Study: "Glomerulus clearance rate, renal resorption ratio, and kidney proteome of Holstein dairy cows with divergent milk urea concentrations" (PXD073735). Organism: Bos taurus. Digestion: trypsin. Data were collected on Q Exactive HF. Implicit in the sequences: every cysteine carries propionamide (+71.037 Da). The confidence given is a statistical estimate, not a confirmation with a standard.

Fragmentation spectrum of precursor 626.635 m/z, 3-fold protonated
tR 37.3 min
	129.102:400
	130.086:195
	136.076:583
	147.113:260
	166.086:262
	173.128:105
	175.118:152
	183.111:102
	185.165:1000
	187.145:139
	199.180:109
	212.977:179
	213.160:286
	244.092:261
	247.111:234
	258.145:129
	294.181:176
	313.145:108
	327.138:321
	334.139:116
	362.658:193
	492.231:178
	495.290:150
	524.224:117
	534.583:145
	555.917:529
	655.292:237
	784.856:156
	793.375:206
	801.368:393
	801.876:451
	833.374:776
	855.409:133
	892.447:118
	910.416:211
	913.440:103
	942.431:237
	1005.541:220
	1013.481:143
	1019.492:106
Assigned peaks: 185.165 -> a2+; 833.374 -> y15++; 136.076 -> immonium Y; 555.917 -> y15+++; 801.876 -> b15++; 129.102 -> y1-H2O+; 213.160 -> b2+; 147.113 -> y1+; 655.292 -> y5+; 130.086 -> y1-NH3+; 492.231 -> y4+; 784.856 -> y14++; 1013.481 -> y9+; 855.409 -> y7+; 258.145 -> y2-H2O+; 524.224 -> int. PM[Oxidation]AAH
Call: LVPM[Oxidation]AAHEASSLYSEEK, probability 99%
Formula: C81H128N20O29S; Explained intensity: 56%; Bond coverage: 8 of 16; Protein match: Tyrosine-protein phosphatase non-receptor type 23 (PTPN23, E1BIU7); Protein's organism: Bos taurus; Observed mass: 1876.883 Da